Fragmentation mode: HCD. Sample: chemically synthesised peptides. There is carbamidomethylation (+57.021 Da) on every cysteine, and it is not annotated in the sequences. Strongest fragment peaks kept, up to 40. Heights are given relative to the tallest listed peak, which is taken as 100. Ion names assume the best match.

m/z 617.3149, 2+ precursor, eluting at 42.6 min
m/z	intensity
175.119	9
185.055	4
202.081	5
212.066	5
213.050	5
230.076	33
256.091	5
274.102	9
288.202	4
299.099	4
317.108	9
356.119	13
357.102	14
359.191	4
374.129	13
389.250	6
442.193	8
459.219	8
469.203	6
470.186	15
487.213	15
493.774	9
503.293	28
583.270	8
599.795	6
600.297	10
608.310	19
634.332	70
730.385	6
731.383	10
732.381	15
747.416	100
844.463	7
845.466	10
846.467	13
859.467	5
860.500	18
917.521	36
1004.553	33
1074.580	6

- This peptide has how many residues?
  The peptide is 11 residues long.

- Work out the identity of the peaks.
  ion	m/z
y1	175.119
y2	288.202
y3	389.250
y4	503.293
y5	634.332
y6	747.416
y7	860.500
y8	917.521
y9	1004.553
b2	230.076
b3	317.108
b4	374.129
b5	487.213
b6	600.297
y6-NH3	730.385
y9-H2O^2+	493.774
b2-H2O	212.066
b2-NH3	213.050
b3-H2O	299.099
b4-H2O	356.119
b4-NH3	357.102
b5-H2O	469.203
b5-NH3	470.186
b6-NH3	583.270
a2	202.081
a5	459.219
precursor-H2O^2+	608.310

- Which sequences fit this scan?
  {"DNSGLLMNTLR": "99%"}

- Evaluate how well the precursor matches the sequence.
  The m/z should be 617.3164 in theory, so the error is -2.5 ppm.

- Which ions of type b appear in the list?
  b2, b3, b4, b5 and b6.